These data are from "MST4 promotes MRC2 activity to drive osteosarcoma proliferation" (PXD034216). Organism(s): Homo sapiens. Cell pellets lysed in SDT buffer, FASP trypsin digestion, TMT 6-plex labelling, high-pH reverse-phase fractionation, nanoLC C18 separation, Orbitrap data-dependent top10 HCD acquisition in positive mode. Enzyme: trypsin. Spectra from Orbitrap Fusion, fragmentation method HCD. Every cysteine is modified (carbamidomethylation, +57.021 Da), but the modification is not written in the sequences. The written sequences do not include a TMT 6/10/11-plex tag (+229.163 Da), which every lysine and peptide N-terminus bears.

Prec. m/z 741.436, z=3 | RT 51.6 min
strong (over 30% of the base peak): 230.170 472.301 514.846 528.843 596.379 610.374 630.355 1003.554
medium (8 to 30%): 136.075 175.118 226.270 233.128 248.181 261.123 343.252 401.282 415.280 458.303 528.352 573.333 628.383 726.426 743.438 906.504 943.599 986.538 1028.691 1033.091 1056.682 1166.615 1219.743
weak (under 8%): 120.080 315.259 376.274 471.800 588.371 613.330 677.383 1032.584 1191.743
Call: LKENLYPYLGPSTLR [0.99]
Elemental formula: C98[13C]8H170N22[15N]2O27; Calculated mass: 2221.2876 Da; Explained intensity: 70%; Backbone bonds with an ion: 10 of 14; Source protein: Vacuolar protein sorting-associated protein 45 (VPS45, Q9NRW7); Residues the ladder does not order: K2-E3, P11-L14
Peaks accounted for:
m/z 136.075: Y immonium
m/z 175.118: y1
m/z 230.170: cleaved tag
m/z 233.128: int(YP-28)
m/z 261.123: int(YP)
m/z 315.259: a1
m/z 343.252: b1
m/z 415.280: b3^2+
m/z 472.301: b4^2+
m/z 528.843: b5^2+
m/z 573.333: y5
m/z 610.374: b6^2+
m/z 613.330: y6-17
m/z 630.355: y6
m/z 743.438: y7
m/z 906.504: y8
m/z 943.599: b4
m/z 1003.554: y9
m/z 1056.682: b5
m/z 1166.615: y10
m/z 1191.743: a6
m/z 1219.743: b6